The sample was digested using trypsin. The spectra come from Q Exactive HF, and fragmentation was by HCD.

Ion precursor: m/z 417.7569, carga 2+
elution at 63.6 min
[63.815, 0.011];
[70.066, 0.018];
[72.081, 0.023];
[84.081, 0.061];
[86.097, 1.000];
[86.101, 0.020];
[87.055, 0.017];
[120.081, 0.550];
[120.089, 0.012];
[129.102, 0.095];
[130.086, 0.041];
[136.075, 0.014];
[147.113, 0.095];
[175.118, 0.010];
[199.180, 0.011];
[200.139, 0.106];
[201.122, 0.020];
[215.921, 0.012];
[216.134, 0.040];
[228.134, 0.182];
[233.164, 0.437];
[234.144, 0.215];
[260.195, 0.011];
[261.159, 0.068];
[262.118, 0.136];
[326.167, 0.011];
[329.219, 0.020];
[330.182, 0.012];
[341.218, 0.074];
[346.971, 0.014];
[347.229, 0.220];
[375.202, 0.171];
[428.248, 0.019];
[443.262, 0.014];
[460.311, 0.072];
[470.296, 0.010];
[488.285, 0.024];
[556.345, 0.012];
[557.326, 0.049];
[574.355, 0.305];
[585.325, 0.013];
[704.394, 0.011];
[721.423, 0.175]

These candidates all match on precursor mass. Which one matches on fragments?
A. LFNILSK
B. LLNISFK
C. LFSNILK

A
The number of matched b and y ions is 9 for A, 3 for B and 5 for C.

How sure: 99%
Identified fragments:
- 84.08: imm(K-NH3)
- 86.10: imm(L/I)
- 87.06: imm(N)
- 120.08: imm(F)
- 129.10: y(1)-H2O
- 130.09: y(1)-NH3
- 147.11: y(1)
- 200.14: internal-NI-CO
- 201.12: internal-LS
- 216.13: y(2)-H2O
- 228.13: internal-NI
- 233.16: a(2)
- 234.14: y(2)
- 261.16: b(2)
- 262.12: internal-FN
- 329.22: y(3)-H2O
- 341.22: internal-NIL
- 347.23: y(3)
- 375.20: b(3)
- 428.25: internal-NILS
- 460.31: y(4)
- 488.29: b(4)
- 556.35: y(5)-H2O
- 557.33: y(5)-NH3
- 574.36: y(5)
- 704.39: y(6)-NH3
- 721.42: y(6)